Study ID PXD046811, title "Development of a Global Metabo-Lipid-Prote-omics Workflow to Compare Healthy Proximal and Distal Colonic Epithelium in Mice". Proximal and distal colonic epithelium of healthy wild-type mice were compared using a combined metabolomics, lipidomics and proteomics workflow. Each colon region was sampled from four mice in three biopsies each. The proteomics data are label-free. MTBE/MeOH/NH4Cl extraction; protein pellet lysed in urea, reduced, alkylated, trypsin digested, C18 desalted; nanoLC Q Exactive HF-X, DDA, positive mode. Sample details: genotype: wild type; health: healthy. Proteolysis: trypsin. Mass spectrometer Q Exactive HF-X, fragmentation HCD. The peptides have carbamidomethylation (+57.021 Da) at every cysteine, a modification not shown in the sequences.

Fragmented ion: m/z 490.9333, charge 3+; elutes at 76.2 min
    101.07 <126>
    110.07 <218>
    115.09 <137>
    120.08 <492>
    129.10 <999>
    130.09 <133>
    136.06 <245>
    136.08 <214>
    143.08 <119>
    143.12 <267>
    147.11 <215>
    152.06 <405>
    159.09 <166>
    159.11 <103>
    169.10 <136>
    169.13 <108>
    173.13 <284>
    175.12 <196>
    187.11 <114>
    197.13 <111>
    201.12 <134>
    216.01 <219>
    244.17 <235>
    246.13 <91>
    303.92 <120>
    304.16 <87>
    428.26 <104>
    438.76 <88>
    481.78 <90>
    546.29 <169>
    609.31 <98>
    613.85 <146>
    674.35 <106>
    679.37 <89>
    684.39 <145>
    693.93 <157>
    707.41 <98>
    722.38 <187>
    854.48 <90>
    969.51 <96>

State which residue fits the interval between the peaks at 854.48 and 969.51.
The spacing of 115.03 matches aspartate (D), whose residue mass is 115.03.

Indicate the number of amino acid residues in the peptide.
The peptide has 13 residues.

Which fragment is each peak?
147.11 -> y1 +K | 244.17 -> y2 +P | 707.41 -> y6 | 854.48 -> y7 +F | 969.51 -> y8 +D | 187.11 -> b2 +VS | 129.10 -> y1-18 | 130.09 -> y1-17 | 169.10 -> b2-18 | 159.11 -> a2 | 120.08 -> imm F

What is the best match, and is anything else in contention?
VSLTTDFSTFKPK
Probability: 99%

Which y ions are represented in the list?
y1, y2, y6, y7 and y8.

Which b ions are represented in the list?
b2.

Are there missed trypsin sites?
Zero.

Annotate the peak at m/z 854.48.
m/z 854.48 is labelled y7, which refers to the last 7 residues (FSTFKPK), charge 1+.